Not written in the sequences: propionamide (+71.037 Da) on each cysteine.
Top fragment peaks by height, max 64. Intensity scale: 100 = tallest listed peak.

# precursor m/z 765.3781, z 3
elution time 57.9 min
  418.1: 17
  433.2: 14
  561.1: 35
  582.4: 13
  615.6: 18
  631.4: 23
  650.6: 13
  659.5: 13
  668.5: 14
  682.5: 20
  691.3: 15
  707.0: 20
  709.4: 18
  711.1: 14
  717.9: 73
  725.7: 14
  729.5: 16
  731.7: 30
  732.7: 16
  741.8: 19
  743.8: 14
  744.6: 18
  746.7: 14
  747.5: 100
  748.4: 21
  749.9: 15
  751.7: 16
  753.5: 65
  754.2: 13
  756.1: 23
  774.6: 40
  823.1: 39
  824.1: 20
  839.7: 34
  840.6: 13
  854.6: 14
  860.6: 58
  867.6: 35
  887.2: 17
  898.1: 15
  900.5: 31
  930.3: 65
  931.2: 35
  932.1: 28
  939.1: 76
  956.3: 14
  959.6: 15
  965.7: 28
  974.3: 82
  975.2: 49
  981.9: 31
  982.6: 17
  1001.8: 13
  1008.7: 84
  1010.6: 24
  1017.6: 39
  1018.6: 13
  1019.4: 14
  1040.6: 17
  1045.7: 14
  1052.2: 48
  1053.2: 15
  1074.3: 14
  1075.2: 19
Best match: TNMAPNYNITSQVIWQTANK
Conf.: fairly confident, 90%
Elemental formula: C100H156N28O32S
Precursor error: -1.6 ppm
Share of listed intensity explained: 38%
Bond coverage: 10 of 19
Neutral mass: 2293.112 Da
Residues the ladder does not order: T1-A4, P5-I9, S11-Q12, N19-K20
Peak assignments: 433.2 (y4), 747.5 (y6), 860.6 (y7), 959.6 (y8), 939.1 (y16 2+), 418.1 (b4), 1019.4 (b9), 561.1 (b10 2+), 668.5 (b12 2+), 717.9 (b13 2+), 774.6 (b14 2+), 867.6 (b15 2+), 981.9 (b17 2+), 1017.6 (b18 2+), 729.5 (y6-H2O), 1008.7 (b18-H2O 2+), 748.4 (y6 isotope)

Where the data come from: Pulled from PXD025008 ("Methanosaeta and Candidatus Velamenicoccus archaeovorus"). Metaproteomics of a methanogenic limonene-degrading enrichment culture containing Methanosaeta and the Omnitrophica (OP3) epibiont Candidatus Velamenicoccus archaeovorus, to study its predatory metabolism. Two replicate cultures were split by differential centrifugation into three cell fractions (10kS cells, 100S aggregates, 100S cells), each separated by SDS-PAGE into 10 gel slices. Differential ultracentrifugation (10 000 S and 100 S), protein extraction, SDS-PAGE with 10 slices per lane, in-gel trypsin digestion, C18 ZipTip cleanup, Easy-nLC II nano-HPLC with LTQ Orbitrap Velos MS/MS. Sample conditions: run type: fraction series; organism: Methanosaeta and Candidatus Velamenicoccus archaeovorus (enrichment culture); material: cells; medium: methanogenic medium with limonene as carbon source; extract: 10 000 S pellet (10kS cells); fraction: gel slice 04. Enzymatic digestion was performed using trypsin. For these measurements the instrument was LTQ Orbitrap Velos and fragmentation was done by CID. Fragment m/z values are accurate only to about 0.5.